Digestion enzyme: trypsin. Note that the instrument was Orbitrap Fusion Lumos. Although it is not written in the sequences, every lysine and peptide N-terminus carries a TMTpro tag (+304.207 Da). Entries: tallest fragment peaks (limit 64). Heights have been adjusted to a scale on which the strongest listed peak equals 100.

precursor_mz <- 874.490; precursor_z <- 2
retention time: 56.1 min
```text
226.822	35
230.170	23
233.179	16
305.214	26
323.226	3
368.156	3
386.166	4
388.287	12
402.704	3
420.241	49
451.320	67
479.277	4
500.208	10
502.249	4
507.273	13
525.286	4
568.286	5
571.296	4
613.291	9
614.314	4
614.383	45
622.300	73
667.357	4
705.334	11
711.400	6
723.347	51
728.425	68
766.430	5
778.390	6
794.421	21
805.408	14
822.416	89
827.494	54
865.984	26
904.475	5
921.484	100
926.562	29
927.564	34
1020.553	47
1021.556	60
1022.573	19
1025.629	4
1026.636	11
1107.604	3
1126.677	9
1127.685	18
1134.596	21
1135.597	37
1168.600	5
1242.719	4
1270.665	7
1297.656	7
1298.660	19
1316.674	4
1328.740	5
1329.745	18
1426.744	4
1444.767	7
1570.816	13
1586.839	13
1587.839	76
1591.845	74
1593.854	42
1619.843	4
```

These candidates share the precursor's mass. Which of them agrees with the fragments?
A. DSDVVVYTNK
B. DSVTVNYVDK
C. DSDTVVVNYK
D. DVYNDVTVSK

Choice C (DSDTVVVNYK). Count of matched b and y ions: 7 for A, 5 for B, 17 for C and 4 for D.

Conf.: very high
Peak identities: whole tag at 305.214 | b1 at 420.241 | y1 at 451.320 | a2 at 479.277 | b2 at 507.273 | y2 at 614.383 | b3 at 622.300 | b4-H2O at 705.334 | y3-NH3 at 711.400 | b4 at 723.347 | y3 at 728.425 | a5 at 794.421 | b5 at 822.416 | y4 at 827.494 | parent-NH3^2 at 865.984 | b6 at 921.484 | y5 at 926.562 | b7 at 1020.553 | b7 iso1 at 1021.556 | y6 at 1025.629 | y7 at 1126.677 | b8 at 1134.596 | b9 at 1297.656 | y9 at 1328.740